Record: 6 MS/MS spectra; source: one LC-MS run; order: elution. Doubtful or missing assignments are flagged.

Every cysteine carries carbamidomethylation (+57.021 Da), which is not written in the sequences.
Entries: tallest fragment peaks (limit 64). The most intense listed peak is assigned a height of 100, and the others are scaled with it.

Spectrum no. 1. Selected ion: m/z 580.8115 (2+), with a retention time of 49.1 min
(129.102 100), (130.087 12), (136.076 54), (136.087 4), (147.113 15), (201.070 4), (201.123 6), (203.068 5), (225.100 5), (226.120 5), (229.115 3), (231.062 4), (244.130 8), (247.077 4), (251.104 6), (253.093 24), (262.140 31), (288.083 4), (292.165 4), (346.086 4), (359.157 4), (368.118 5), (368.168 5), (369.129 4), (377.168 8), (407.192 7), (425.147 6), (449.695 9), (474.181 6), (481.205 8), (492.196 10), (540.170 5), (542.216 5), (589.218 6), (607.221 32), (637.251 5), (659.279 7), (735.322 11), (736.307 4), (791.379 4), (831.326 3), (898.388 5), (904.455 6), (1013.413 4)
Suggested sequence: unknown
Neutral mass: 1159.608 Da

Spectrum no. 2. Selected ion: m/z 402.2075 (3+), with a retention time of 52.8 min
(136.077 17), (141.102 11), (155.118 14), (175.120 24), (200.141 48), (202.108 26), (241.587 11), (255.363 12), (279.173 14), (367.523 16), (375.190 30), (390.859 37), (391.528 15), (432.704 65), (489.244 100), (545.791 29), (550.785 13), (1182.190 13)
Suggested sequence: NLIDRETGMR
Chance of being right: 95%
Modifications: none | Monoisotopic mass: 1203.6030 Da | Bonds covered: 5 of 9 | Source protein: Desmoplakin (DSP, P15924) | Neutral mass: 1203.601 Da | Residues whose order the peaks leave open: R5-M9
Labelled peaks:
(136.077 17) "?", (141.102 11) "?", (155.118 14) "?", (175.120 24) "y1+", (200.141 48) "a2+", (202.108 26) "?", (241.587 11) "?", (255.363 12) "?", (279.173 14) "?", (367.523 16) "?", (375.190 30) "y6++", (390.859 37) "?", (391.528 15) "?", (432.704 65) "y7++", (489.244 100) "y8++", (545.791 29) "y9++", (550.785 13) "?", (1182.190 13) "?"

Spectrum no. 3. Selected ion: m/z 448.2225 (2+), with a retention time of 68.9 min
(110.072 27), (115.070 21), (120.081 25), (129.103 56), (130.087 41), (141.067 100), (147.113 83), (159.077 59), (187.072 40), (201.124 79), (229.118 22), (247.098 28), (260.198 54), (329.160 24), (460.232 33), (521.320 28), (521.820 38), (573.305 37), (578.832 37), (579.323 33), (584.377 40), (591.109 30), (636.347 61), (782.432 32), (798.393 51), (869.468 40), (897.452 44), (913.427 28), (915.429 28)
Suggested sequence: no peptide assigned
Neutral mass: 894.430 Da

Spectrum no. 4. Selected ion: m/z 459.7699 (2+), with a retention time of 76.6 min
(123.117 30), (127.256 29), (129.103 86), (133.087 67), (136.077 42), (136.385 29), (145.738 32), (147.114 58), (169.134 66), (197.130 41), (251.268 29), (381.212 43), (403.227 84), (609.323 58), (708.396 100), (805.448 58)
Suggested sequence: no reliable match
Neutral mass: 917.525 Da

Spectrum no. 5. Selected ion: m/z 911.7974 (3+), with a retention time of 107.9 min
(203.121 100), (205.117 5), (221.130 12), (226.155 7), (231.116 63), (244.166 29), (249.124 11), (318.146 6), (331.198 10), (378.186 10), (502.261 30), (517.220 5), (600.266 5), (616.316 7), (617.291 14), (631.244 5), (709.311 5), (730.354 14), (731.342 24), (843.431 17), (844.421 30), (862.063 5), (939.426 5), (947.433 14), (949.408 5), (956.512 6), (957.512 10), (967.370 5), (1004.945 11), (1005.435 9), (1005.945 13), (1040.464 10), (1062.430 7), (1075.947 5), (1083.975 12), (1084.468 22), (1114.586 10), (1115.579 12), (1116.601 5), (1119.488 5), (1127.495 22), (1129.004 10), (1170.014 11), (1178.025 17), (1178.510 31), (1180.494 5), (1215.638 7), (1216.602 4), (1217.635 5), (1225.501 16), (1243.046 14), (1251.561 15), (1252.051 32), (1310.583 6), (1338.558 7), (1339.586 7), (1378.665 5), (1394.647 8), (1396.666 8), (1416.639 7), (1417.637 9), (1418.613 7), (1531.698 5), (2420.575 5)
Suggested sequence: no confident match
Neutral mass: 2732.370 Da

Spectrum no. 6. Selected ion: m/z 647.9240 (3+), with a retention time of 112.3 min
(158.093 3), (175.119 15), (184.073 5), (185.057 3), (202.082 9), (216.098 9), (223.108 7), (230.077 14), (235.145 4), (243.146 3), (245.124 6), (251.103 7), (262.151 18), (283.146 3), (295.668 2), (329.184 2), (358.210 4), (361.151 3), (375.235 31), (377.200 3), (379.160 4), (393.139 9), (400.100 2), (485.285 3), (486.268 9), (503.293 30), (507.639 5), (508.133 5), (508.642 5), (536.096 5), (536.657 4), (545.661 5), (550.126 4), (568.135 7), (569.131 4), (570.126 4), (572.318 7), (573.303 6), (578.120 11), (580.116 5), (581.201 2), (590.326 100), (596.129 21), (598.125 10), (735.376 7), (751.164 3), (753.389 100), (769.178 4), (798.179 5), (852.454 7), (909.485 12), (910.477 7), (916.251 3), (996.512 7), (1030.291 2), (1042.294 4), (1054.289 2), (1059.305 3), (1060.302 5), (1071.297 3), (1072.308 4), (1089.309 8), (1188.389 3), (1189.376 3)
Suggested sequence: unassigned
Neutral mass: 1940.750 Da

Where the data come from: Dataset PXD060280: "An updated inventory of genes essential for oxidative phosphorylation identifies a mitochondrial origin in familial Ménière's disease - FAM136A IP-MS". The sample was obtained from Homo sapiens. Immunoprecipitates digested by SP3 on magnetic beads with trypsin, then SCX desalting. Label-free nanoLC on a C18 column with a 130 min gradient, run on an Orbitrap Exploris 480 with DDA and HCD fragmentation. The digest was prepared with trypsin. Instrument and fragmentation method: Orbitrap Exploris 480, HCD.